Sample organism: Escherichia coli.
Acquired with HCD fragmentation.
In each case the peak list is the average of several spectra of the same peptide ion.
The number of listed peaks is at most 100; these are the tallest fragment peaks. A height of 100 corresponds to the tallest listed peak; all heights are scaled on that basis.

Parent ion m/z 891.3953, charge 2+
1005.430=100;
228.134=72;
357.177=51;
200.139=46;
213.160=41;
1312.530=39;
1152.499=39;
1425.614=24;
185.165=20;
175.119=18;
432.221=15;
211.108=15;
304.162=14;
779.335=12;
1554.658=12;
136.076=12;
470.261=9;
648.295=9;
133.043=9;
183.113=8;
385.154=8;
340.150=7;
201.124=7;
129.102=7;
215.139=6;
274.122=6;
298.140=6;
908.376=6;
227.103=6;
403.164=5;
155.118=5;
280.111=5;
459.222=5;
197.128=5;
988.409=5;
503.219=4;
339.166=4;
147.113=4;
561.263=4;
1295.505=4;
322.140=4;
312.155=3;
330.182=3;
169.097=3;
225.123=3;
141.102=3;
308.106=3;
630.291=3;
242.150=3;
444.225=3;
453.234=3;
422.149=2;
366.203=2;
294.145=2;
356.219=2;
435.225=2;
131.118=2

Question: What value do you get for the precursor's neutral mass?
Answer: Applying (m/z − 1.00728) × 2 yields 1780.776 Da.

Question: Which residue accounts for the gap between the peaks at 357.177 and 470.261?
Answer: Spacing 113.084 -> leucine or isoleucine (L/I), residue mass 113.084.

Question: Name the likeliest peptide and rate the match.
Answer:
#1 NLELC[Carbamidomethyl]FPEMSEQER, almost certain

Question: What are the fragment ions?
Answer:
  1005.43 y8
  228.13 b2
  357.18 b3
  200.14 a2
  1312.53 y10
  1152.50 y9
  1425.61 y11
  175.12 y1
  432.22 y3
  211.11 b2-NH3
  304.16 y2
  779.34 y6
  1554.66 y12
  470.26 b4
  648.30 y5
  133.04 imm. C(cam)
  385.15 internal-ELC[Carbamidomethyl]-H2O
  340.15 b3-NH3
  274.12 internal-LC[Carbamidomethyl]
  908.38 y7
  227.10 internal-PE
  403.16 internal-ELC[Carbamidomethyl]
  280.11 internal-C[Carbamidomethyl]F-CO
  988.41 y8-NH3
  503.22 y8²⁺
  339.17 b3-H2O
  561.26 y4
  1295.51 y10-NH3
  308.11 internal-C[Carbamidomethyl]F
  630.29 b5
  453.23 b4-NH3
  356.22 internal-LEL

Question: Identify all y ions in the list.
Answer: y1, y2, y3, y4, y5, y6, y7, y8, y9, y10, y11 and y12.

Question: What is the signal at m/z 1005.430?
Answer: That's y8 at m/z 1005.430, in other words the last 8 residues (PEMSEQER), charge 1+.